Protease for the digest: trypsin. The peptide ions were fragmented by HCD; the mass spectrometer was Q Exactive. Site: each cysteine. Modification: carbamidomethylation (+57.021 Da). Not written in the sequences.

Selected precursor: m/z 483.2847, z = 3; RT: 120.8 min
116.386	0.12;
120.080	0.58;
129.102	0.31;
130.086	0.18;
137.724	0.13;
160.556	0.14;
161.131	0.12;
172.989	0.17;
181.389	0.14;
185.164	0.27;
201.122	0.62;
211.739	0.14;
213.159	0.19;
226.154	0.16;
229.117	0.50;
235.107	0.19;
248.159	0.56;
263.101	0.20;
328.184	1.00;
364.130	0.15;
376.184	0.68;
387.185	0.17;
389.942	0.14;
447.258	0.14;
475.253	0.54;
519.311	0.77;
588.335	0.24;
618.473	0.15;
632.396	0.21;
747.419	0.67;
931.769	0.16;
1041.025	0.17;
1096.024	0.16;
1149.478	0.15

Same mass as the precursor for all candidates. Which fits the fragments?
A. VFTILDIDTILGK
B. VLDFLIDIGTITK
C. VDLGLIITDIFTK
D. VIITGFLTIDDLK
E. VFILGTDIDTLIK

B, i.e. VLDFLIDIGTITK. Matched b and y ion counts: 0 for A, 8 for B, 2 for C, 1 for D and 0 for E.

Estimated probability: 99%
Explained peaks: immonium F at 120.080; y1-H2O at 129.102; y1-NH3 at 130.086; a2 at 185.164; int LD-CO at 201.122; b2 at 213.159; int LD at 229.117; int DF-CO at 235.107; y2 at 248.159; int DF at 263.101; b3 at 328.184; int LDF at 376.184; int DIGT at 387.185; a4 at 447.258; b4 at 475.253; y5 at 519.311; b5 at 588.335; y6 at 632.396; y7 at 747.419